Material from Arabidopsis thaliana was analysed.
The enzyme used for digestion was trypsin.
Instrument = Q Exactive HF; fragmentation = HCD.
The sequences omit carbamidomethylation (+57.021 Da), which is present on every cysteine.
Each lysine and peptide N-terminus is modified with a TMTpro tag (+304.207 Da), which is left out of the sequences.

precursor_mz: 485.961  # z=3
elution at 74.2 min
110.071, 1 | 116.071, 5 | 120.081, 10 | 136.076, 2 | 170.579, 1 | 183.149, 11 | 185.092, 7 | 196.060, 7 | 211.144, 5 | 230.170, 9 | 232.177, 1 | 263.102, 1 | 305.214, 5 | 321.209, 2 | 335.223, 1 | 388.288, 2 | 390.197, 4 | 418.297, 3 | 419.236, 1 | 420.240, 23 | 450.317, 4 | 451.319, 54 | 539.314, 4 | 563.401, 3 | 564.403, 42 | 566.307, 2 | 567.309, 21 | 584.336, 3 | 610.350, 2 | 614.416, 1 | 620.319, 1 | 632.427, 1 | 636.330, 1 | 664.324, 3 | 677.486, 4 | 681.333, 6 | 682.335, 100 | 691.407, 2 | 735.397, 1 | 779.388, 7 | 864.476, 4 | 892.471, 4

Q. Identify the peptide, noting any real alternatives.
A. DFDPLLK
Confidence in the match: high, 99%

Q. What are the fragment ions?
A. [(682.335, "b3"), (451.319, "y1"), (564.403, "y2"), (420.240, "b1"), (567.309, "b2"), (183.149, "PL-CO internal"), (120.081, "Imm-F"), (779.388, "b4"), (305.214, "whole tag"), (211.144, "PL internal"), (677.486, "y3"), (539.314, "a2"), (864.476, "a5"), (892.471, "b5"), (664.324, "b3-H2O"), (263.102, "FD internal")]

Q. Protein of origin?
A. Protein MET1, chloroplastic (MET1, Q94BS2), residues 305 to 311 (not unique: other genes encoding it, 1).

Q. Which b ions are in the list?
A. b1, b2, b3, b4 and b5.

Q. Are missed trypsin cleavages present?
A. Zero.